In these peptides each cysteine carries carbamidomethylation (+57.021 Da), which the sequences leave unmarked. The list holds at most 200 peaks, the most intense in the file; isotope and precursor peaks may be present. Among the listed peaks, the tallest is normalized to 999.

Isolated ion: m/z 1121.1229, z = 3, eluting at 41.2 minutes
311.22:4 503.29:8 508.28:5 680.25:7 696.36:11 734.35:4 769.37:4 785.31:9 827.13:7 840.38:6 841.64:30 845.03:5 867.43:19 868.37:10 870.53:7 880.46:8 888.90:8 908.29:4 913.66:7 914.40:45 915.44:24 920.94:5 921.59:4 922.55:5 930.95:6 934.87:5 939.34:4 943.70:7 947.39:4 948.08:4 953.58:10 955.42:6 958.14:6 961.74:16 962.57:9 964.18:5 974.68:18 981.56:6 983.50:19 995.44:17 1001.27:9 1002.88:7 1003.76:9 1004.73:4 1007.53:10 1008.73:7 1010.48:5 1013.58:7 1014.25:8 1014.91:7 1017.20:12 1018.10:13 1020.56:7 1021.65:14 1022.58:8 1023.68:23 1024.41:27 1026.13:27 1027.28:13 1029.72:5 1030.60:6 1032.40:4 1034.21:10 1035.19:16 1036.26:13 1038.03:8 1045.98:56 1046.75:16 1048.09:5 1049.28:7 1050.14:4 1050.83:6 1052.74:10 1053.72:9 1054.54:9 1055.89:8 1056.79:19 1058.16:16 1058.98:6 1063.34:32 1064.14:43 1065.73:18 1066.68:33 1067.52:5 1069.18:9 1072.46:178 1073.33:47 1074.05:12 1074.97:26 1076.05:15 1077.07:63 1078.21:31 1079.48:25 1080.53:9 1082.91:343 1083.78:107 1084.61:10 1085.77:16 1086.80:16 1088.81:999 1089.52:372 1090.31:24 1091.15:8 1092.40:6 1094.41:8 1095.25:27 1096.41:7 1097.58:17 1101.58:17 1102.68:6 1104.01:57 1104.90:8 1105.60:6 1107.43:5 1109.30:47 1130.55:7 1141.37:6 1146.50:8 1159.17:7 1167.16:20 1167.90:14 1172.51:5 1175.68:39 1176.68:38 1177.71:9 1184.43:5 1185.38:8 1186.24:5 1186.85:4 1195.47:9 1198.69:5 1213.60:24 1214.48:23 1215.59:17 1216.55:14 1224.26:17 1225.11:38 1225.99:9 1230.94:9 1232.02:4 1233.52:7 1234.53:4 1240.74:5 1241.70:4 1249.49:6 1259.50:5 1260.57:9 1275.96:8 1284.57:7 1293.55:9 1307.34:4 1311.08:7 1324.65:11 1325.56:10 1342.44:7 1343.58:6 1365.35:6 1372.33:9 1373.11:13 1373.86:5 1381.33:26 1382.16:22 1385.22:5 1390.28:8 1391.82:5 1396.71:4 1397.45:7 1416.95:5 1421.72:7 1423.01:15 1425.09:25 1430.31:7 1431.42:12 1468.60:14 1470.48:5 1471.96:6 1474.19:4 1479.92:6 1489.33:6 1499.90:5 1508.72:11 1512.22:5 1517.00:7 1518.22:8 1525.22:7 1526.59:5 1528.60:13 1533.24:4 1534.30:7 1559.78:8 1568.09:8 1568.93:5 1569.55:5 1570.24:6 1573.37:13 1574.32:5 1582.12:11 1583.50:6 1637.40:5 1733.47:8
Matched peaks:
* 1074.97 = y18^2
* 914.40 = b9
* 1213.60 = b12 +PSD
* 1026.13 = y18-H3PO4^2
* 1167.16 = y20-H2O^2
* 1175.68 = y21-H3PO4^2
* 1072.46 = b29^3 or y29-H2O^3
* 1088.81 = p-H3PO4^3
* 915.44 = b9 iso1
* 1214.48 = b12 iso1
Match: KAESSPNAEPSDEGNSREHS(+79.97)AGSCTNFQCK
P(correct): 0.40
Next best: KAESSPNAEPSDEGNS(+79.97)REHSAGSCTNFQCK (confidence 0.40)
Measured neutral mass: 3360.347 Da

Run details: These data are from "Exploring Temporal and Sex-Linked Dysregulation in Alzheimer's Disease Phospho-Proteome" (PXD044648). Source organism: Mus musculus. Cleavage enzyme: trypsin. The fragmentation method was CID, and the measurements were made on LTQ Orbitrap Elite. Fragment masses are of low resolution, good to about 0.5 m/z.